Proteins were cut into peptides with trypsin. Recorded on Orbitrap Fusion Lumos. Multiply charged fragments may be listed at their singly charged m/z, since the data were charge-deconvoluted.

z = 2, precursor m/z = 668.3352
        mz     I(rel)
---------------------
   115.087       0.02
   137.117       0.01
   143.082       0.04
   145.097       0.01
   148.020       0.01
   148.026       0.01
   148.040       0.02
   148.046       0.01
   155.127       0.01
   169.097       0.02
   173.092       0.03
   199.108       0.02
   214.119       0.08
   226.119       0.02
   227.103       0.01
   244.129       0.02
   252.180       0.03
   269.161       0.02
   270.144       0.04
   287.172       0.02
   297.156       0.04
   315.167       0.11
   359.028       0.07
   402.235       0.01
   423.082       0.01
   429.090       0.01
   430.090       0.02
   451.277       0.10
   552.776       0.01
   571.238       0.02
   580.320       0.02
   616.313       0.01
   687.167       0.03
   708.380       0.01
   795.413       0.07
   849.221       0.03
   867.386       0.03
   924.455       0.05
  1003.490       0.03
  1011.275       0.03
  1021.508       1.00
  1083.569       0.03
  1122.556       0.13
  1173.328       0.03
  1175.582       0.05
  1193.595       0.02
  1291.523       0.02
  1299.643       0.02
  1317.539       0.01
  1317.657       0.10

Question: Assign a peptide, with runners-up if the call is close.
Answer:
  AAATPESQEPQAK(+8), confident, 99%

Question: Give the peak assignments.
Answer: 115.087 (a2); 137.117 (y1-H2O); 143.082 (b2); 145.097 (internal AT-CO); 155.127 (y1); 173.092 (internal AT); 199.108 (internal TP); 214.119 (b3); 226.119 (internal PQ); 227.103 (internal PE); 244.129 (internal AAT); 270.144 (internal ATP); 287.172 (a4); 297.156 (b4-H2O); 315.167 (b4); 451.277 (y4); 552.776 (y10-H2O++); 571.238 (internal PESQE); 580.320 (y5); 708.380 (y6); 795.413 (y7); 867.386 (b9-H2O); 924.455 (y8); 1003.490 (y9-H2O); 1021.508 (y9); 1122.556 (y10); 1175.582 (y11-H2O); 1193.595 (y11)

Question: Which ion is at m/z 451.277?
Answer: That's y4 at m/z 451.277, in other words the last 4 residues (PQAK), charge 1+.